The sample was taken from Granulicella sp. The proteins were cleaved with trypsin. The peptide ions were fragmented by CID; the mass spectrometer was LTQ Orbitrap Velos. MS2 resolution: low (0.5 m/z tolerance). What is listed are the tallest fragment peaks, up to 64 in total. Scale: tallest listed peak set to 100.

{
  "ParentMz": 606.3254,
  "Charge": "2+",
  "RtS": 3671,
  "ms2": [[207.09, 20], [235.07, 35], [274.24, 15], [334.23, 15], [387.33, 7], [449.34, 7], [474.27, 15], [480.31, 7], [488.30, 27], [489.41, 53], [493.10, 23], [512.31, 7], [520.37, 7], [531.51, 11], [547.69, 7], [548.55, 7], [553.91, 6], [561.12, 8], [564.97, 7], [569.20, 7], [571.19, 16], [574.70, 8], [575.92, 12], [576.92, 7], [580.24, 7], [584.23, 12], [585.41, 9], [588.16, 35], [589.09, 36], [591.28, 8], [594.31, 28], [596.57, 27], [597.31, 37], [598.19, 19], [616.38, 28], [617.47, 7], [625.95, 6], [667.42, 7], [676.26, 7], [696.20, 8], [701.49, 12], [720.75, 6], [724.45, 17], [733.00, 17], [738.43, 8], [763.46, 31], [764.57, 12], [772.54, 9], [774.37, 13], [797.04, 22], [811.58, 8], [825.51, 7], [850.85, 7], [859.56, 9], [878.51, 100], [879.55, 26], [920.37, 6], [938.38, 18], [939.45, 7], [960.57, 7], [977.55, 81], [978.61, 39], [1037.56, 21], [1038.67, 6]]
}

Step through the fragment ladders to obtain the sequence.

Precursor m/z = 606.3254, charge = 2+, neutral mass = 1210.636 Da.

y fragments, read from the C-terminus, starting with one water and one proton (19.018):
y2 274.24: +255.22 = tentatively R + V, order unknown
y3 387.33: +113.09 = L/I
y4 488.30: +100.97 = T
y5 616.38: +128.08 = K/Q
y6 763.46: +147.08 = F
y7 878.51: +115.05 = D
y8 977.55: +99.04 = V
MH+ exceeds the last y ion by 234.09, corresponding to an unread stretch

For the b series, read from the N-terminus and start from a proton (1.007):
b ion 235.07: +234.06 = an unread stretch
b ion 334.23: +99.16 = V
b ion 449.34: +115.11 = D
b ion 724.45: +275.11 = tentatively F + K/Q, or K/Q + M(+15.99), order unknown
b ion 825.51: +101.06 = T
b ion 938.38: +112.87 = L/I
b ion 1037.56: +99.18 = V
Delta (MH+ - H2O - last b): 156.07 = R

These steps get as far as [234.06 Da]VDF(K/Q)TLVR, leaving the gaps open. Read L as L or I.

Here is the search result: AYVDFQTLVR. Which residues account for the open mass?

234.06 = AY (calculated 234.100)
Total: 1210.635 Da calculated, 1210.636 Da from the precursor.

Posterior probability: 99%
Marked peaks:
  878.51 y7
  977.55 y8
  489.41 y8 2+
  978.61 y8 13C
  597.31 precursor-H2O 2+
  235.07 b2
  763.46 y6
  616.38 y5
  488.30 y4
  879.55 y7 13C
  1037.56 b9
  207.09 a2
  938.38 b8
  724.45 b6
  274.24 y2
  334.23 b3
  764.57 y6 13C
  939.45 b8 13C
  825.51 b7
  387.33 y3
  449.34 b4
  617.47 y5 13C
  960.57 y8-NH3
  920.37 b8-H2O
  1038.67 b9 13C